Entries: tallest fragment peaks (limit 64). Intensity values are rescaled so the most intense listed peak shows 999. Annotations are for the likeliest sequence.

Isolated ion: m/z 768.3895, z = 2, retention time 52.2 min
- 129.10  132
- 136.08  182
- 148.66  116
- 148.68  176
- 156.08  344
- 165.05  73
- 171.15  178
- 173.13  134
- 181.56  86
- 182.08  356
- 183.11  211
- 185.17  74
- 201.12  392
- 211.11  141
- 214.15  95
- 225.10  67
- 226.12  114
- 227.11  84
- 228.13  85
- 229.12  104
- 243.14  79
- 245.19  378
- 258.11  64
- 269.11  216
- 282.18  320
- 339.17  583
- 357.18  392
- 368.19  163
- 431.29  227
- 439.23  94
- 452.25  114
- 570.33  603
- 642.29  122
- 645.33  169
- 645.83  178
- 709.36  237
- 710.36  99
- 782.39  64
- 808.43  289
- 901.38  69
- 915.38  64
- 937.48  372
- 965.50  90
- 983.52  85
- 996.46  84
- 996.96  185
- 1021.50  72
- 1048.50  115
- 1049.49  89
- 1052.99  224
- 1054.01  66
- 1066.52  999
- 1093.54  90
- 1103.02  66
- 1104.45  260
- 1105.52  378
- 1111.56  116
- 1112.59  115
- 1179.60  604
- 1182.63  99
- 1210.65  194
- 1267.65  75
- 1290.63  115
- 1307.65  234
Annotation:
m/z 182.08: y1 +Y
m/z 269.11: y2 +S
m/z 709.36: y6
m/z 808.43: y7 +V
m/z 937.48: y8 +E
m/z 1066.52: y9 +E
m/z 1179.60: y10 +I
m/z 1307.65: y11 +Q
m/z 229.12: b2 +EV
m/z 357.18: b3 +Q
m/z 983.52: b8
m/z 1111.56: b9 +Q
m/z 1210.65: b10 +V
m/z 1267.65: b11 +G
m/z 1048.50: y9-H2O
m/z 1049.49: y9-NH3
m/z 1290.63: y11-NH3
m/z 645.33: y11-H2O²⁺
m/z 645.83: y11-NH3²⁺
m/z 211.11: b2-H2O
m/z 339.17: b3-H2O
m/z 452.25: b4-H2O
m/z 965.50: b8-H2O
m/z 201.12: a2
m/z 228.13: VQ internal
m/z 243.14: IE internal
m/z 136.08: imm(Y)
Best match: EVQIEEVRQVGSY
Conf.: near certain
Chemical formula: C66H106N18O24 | Theoretical neutral mass: 1534.7627 Da | Precursor mass error: +1.1 ppm | Bond coverage: 11 of 12 | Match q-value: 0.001 | Taxon: Homo sapiens | Measured neutral mass: 1534.764 Da

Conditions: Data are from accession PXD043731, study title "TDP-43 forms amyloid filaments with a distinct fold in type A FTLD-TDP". Sample source (organism): Homo sapiens. Protein digestion was performed with chymotrypsin. MS/MS on Orbitrap Eclipse, fragmentation by HCD.